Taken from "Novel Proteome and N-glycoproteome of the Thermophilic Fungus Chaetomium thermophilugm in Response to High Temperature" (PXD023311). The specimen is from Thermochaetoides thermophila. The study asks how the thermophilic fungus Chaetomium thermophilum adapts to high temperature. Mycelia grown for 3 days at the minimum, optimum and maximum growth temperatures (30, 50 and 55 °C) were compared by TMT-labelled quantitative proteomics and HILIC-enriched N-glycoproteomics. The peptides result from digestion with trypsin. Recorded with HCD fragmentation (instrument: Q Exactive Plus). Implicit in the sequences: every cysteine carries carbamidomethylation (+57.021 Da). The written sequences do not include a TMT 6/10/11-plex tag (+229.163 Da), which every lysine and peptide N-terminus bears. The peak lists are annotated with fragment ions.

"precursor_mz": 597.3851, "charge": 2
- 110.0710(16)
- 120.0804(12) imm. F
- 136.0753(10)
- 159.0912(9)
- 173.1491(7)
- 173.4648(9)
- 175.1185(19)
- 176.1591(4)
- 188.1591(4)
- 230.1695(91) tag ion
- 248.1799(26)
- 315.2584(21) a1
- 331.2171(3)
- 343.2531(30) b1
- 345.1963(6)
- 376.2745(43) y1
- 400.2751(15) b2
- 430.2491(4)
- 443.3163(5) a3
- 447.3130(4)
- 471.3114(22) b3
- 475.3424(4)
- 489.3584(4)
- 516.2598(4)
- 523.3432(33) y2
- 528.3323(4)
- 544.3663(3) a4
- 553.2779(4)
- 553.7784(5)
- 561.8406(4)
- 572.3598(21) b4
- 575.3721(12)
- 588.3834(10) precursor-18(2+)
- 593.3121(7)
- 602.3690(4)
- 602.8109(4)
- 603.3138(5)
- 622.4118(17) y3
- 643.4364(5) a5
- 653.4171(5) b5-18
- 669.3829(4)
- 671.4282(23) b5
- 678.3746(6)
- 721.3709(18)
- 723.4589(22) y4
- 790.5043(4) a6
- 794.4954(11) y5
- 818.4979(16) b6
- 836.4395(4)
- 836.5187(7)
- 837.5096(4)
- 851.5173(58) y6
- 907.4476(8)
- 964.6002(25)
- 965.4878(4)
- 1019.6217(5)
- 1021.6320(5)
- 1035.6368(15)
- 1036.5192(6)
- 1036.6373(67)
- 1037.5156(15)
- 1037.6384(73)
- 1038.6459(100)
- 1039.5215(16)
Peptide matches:
- LGATVFK 0.99
Modified residues: only the fixed ones; Chemical formula: C51[13C]8H98N10[15N]2O13; Precursor error: -2.4 ppm; Intensity explained: 46%; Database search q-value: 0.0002; Protein: Probable vacuolar protein sorting-associated protein 16 homolog (CTHT_0026760, G0S6M7); Protein positions: 809-815; Neutral mass: 1192.756 Da; Order not shown by the fragments: none
Probably mixed in: EAYQWLR/2 at m/z 597.83, with y1 175.1185, b2 430.2491, b3 593.3121, b4 721.3709, y6 836.4395, b5 907.4476